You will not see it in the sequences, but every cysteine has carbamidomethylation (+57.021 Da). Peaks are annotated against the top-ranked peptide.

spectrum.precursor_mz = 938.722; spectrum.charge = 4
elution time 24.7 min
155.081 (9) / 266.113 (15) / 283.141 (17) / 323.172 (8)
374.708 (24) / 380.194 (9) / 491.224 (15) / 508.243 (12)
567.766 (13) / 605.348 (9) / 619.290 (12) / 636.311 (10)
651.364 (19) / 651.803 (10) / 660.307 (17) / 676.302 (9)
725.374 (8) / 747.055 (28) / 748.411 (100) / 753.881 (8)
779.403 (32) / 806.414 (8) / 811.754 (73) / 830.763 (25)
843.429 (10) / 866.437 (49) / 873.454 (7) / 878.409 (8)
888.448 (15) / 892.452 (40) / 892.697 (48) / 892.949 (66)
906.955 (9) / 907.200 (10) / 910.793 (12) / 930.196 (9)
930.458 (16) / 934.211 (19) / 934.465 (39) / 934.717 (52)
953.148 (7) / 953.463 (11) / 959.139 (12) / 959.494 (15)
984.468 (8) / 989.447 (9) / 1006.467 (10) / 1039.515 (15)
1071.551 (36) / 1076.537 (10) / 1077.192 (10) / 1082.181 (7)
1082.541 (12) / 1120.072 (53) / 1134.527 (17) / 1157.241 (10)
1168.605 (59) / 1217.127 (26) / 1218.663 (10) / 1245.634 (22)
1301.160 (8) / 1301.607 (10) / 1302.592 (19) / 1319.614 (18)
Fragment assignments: y6 (651.364), y7 +P (748.411), y7^2 (374.708), y14^2 (725.374), y15^2 +G (753.881), y17^2 +PQ (866.437), y21^2 (1071.551), y22^2 +P (1120.072), y22^3 (747.055), y23^2 +P (1168.605), y23^3 (779.403), y24^2 +P (1217.127), y24^3 (811.754), y25^2 +G (1245.634), y25^3 (830.763), y26^3 +Q (873.454), y31^3 (1039.515), y34^3 +PQQ (1157.241), y35^4 +P (892.452), b3 +QGP (283.141), b4 +P (380.194), b5 +Q (508.243), b6 +Q (636.311), b9 +GGQ (878.409), b10 +Q (1006.467), b11 +Q (1134.527), b13 +QG (1319.614), y26-NH3^2 (1301.160), b3-NH3 (266.113), b5-NH3 (491.224), b6-NH3 (619.290), b7-NH3 (676.302), b10-NH3 (989.447), b13-H2O (1301.607), b13-NH3 (1302.592), parent-H2O^4 (934.211), parent-NH3^4 (934.465), internal-GP (155.081), internal-PPQ (323.172), y35^4 M+1 (892.697), y35^4 M+2 (892.949), parent-NH3^4 M+1 (934.717)
Peptide matches:
1) QGPPQQGGQQQQGPPPPQGKPQGPPQQGGHPPPPQGR (90%)
Modified residues: none
Molecular formula: C161H247N55O50
Matched intensity: 82%
Neutral mass: 3750.859 Da
Order taken from the database: Q1-G2, G7-Q9, P17-K20, P21-Q22, P24-H30, P32-R37

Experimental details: The specimen is from Homo sapiens. Which fragmentation method? HCD.